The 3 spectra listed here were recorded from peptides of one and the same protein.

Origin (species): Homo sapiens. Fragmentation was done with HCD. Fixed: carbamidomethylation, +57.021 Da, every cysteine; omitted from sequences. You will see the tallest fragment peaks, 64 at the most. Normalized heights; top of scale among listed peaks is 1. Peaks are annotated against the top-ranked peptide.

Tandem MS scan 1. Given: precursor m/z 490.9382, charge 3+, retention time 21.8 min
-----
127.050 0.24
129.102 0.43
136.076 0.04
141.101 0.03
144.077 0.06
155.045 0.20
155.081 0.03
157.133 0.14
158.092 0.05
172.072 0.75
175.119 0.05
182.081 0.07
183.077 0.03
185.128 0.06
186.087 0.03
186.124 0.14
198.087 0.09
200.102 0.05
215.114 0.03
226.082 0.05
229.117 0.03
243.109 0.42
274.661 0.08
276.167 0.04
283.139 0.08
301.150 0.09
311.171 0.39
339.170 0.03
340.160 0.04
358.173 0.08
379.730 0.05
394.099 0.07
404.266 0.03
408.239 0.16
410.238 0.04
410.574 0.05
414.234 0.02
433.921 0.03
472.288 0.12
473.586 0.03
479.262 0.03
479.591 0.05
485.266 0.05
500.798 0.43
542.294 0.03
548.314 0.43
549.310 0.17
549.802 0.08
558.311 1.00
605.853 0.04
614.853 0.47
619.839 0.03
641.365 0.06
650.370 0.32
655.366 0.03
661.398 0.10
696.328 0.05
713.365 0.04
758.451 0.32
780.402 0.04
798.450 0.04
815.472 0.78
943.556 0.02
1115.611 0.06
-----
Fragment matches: 144.08 a2 | 155.05 b2-NH3 | 155.08 int GP | 157.13 int AI-CO | 158.09 y1-NH3 | 172.07 b2 | 175.12 y1 | 185.13 int AI | 186.09 int NA | 186.12 int GK | 215.11 a3 | 226.08 b3-NH3 | 229.12 int ID | 243.11 b3 | 274.66 y5²⁺ | 276.17 y2 | 301.15 int DGK | 339.17 b4-NH3 | 358.17 int DGKG | 379.73 y7²⁺ | 408.24 y8²⁺ | 410.24 y12³⁺ | 410.57 y12³⁺ isotope | 414.23 int IDGK | 472.29 y9²⁺ | 485.27 prec-NH3³⁺ | 500.80 y10²⁺ | 548.31 y5 | 549.31 y11-H2O²⁺ | 549.80 y11-NH3²⁺ | 558.31 y11²⁺ | 605.85 y12-H2O²⁺ | 614.85 y12²⁺ | 641.37 y13-H2O²⁺ | 650.37 y13²⁺ | 661.40 y6 | 696.33 b8-NH3 | 758.45 y7 | 798.45 y8-NH3 | 815.47 y8 | 1115.61 y11
Candidate sequences: {"GNAIDGKGPIGSKTR": "99%"}

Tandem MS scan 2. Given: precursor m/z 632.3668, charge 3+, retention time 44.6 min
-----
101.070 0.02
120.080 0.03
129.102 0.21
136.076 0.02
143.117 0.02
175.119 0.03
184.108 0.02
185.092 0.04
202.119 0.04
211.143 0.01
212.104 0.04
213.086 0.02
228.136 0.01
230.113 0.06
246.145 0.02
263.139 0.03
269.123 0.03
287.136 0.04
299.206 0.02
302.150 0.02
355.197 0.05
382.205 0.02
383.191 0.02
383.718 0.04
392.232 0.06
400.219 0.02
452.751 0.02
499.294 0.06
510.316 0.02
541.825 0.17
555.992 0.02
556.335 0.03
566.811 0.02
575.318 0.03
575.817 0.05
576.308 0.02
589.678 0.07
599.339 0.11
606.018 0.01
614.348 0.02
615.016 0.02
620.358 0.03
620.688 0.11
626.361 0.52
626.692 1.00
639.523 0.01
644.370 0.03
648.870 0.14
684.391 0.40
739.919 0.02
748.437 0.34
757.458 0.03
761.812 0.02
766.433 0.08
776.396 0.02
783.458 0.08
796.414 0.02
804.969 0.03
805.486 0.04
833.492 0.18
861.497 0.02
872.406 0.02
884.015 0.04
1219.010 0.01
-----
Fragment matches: 101.07 a1 | 175.12 y1 | 202.12 a2 | 211.14 int PI | 212.10 b2-H2O | 213.09 b2-NH3 | 230.11 b2 | 269.12 b3-H2O | 287.14 b3 | 299.21 int GIK | 382.21 b4-H2O | 383.19 b4-NH3 | 383.72 y7-NH3²⁺ | 392.23 y7²⁺ | 400.22 b4 | 541.83 y10²⁺ | 589.68 y17³⁺ | 626.36 prec-H2O³⁺ | 626.69 prec-NH3³⁺ | 648.87 y12²⁺ | 684.39 y13²⁺ | 739.92 y14-NH3²⁺ | 748.44 y14²⁺ | 766.43 y7-NH3 | 783.46 y7 | 796.41 b8-NH3 | 833.49 y16²⁺ | 884.02 y17²⁺
Candidate sequences: {"QTGIKAVDSLVPIGRGQR": "99%"}

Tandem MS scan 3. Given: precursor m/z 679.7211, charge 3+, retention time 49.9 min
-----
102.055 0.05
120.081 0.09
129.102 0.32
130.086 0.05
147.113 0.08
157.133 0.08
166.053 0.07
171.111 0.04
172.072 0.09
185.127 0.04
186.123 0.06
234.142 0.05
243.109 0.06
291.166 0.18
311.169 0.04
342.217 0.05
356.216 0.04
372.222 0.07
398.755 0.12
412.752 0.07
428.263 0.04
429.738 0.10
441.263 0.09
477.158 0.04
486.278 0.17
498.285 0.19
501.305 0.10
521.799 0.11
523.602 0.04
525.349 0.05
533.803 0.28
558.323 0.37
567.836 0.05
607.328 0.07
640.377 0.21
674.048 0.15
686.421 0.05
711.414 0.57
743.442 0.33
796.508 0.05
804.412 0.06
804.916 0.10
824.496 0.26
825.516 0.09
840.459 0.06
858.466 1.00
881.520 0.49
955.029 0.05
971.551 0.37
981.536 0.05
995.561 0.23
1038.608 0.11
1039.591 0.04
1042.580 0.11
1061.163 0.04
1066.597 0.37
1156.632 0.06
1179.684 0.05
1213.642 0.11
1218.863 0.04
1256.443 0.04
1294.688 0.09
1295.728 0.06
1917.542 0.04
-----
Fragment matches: 129.10 y1-H2O | 130.09 y1-NH3 | 147.11 y1 | 157.13 int AL-CO | 171.11 b2 | 172.07 int GN | 185.13 int AL | 186.12 int GK | 234.14 y2 | 243.11 int GNA | 291.17 y3 | 372.22 y8²⁺ | 412.75 b8²⁺ | 429.74 y9²⁺ | 441.26 b9²⁺ | 486.28 y10²⁺ | 498.29 b10²⁺ | 501.31 y5 | 521.80 y11²⁺ | 525.35 b5 | 533.80 b11²⁺ | 558.32 y6 | 607.33 y13²⁺ | 640.38 b6 | 674.05 prec-NH3³⁺ | 686.42 y7 | 711.41 b7 | 743.44 y8 | 824.50 b8 | 840.46 y9-H2O | 858.47 y9 | 881.52 b9 | 971.55 y10 | 995.56 b10 | 1038.61 a11 | 1042.58 y11 | 1066.60 b11 | 1156.63 y12 | 1179.68 b12 | 1213.64 y13
Candidate sequences: {"LGRVVDALGNAIDGKGPIGSK": "99%"}

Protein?
ATP synthase F(1) complex subunit alpha, mitochondrial (ATP5F1A, P25705).

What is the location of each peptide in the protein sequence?
LGRVVDALGNAIDGKGPIGSK (147-167), GNAIDGKGPIGSKTR (155-169), QTGIKAVDSLVPIGRGQR (190-207).

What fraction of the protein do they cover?
The protein has 553 residues and they cover 41 of them (7%).